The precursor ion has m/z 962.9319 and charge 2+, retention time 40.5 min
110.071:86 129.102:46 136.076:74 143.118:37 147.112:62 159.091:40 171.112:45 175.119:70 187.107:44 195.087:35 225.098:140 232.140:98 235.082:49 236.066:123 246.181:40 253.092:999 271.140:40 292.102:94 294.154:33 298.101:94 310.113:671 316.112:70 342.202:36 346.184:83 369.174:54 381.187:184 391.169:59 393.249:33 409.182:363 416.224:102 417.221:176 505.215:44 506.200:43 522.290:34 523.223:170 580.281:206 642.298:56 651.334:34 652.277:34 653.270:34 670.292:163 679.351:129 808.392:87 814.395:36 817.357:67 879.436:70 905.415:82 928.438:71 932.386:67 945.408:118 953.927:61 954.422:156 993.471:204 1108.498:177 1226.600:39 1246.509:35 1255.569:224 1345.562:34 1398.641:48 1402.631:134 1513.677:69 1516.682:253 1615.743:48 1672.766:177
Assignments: 175.119 (y1), 232.140 (y2), 346.184 (y3), 417.221 (y4), 580.281 (y5), 679.351 (y6), 808.392 (y7), 879.436 (y8), 993.471 (y9), 1108.498 (y10), 1255.569 (y11), 1402.631 (y12), 1516.682 (y13), 1615.743 (y14), 1672.766 (y15), 905.415 (y16^2), 253.092 (b2), 310.113 (b3), 409.182 (b4), 523.223 (b5), 670.292 (b6), 817.357 (b7), 932.386 (b8), 1246.509 (b11), 235.082 (b2-H2O), 292.102 (b3-H2O), 391.169 (b4-H2O), 505.215 (b5-H2O), 506.200 (b5-NH3), 652.277 (b6-H2O), 653.270 (b6-NH3), 225.098 (a2), 381.187 (a4), 642.298 (a6), 953.927 (precursor-H2O^2), 954.422 (precursor-NH3^2), 195.087 (int HG), 271.140 (int GVN), 294.154 (int HGV), 110.071 (immonium H), 136.076 (immonium Y)
Possible identities:
  DHGVNFFDNAEVYANGR - 0.99
Mods: none; Calculated monoisotopic mass: 1923.8500 Da; Share of listed intensity explained: 82%; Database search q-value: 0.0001; From protein: Probable voltage-gated potassium channel subunit beta (KAB1, O23016); Residues: 42-58; Taxon: Arabidopsis thaliana; Stretches of unproven order: none

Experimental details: Sample source (organism): Arabidopsis thaliana. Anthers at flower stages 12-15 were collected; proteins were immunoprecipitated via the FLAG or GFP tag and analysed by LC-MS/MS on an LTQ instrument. Sample details: material: anthers; time: flower stage 12-15; genotype: QQS overexpression (35S:QQS-Flag); extract: anti-FLAG immunoprecipitation. Digest: trypsin. Mass spectrometer: LTQ. Fragmentation method: HCD.